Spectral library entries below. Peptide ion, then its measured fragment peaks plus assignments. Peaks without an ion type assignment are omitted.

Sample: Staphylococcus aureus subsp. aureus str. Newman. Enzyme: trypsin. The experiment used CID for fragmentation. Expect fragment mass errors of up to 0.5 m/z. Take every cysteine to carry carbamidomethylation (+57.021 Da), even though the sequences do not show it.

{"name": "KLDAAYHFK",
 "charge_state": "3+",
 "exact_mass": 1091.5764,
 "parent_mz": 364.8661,
 "peak_mz": [136.04, 147.13, 294.17, 333.32, 357.31, 359.22, 368.88, 426.38, 428.30, 431.26, 432.32, 474.11, 482.64, 499.34, 500.25, 594.33, 595.37, 665.45],
 "rel": [72, 28, 96, 49, 43, 999, 99, 256, 61, 171, 37, 180, 596, 46, 16, 150, 48, 36],
 "ion": ["immonium Y", "y1", "y2", "y5^2", "b3", "prec-H2O^3", "y6^2", "y7^2", "b4", "y3", "y3 M+1", "b8^2 or y8-H2O^2", "y8^2", "b5", "b5 M+1", "y4", "y4 M+1", "y5"]}
Reliability: 99%

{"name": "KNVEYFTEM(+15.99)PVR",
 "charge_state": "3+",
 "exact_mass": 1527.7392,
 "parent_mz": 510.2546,
 "peak_mz": [324.11, 371.23, 372.18, 374.70, 432.85, 441.82, 448.29, 471.35, 497.35, 518.25, 529.80, 570.72, 579.76, 634.37, 635.40, 647.26, 648.41, 677.75, 748.25, 781.48],
 "rel": [200, 982, 194, 639, 139, 502, 319, 192, 999, 715, 155, 841, 564, 726, 191, 436, 146, 157, 303, 411],
 "ion": ["b3-H2O or y5^2", "y3", "y3 M+1", "y6^2", "b7-H2O^2", "b7^2", "y7^2", "b4", "b8-H2O^2", "y4", "y8^2", "b9-H2O^2", "b9^2", "b5", "b5 M+1", "y5", "y5 M+1", "b11^2", "y6", "b6"]}
Reliability: 99%

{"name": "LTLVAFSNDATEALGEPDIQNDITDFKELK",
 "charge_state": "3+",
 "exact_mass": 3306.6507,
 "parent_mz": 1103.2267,
 "peak_mz": [664.38, 732.49, 838.71, 931.55, 988.05, 1023.65, 1032.06, 1088.03, 1174.46, 1231.93, 1288.99, 1332.49, 1397.14, 1405.78, 1441.54, 1490.79, 1547.49, 1632.84],
 "rel": [48, 87, 489, 210, 83, 107, 93, 71, 165, 112, 254, 679, 93, 395, 999, 87, 56, 99],
 "ion": ["y5", "b7", "y14^2", "y16^2", "y17^2", "y18^2", "y28^3", "y19^2", "y21^2", "y22^2", "y23^2", "y24^2", "y25-NH3^2 or y25-H2O^2", "y25^2", "y26^2", "y27^2", "y28^2", "b16"]}
Reliability: 99%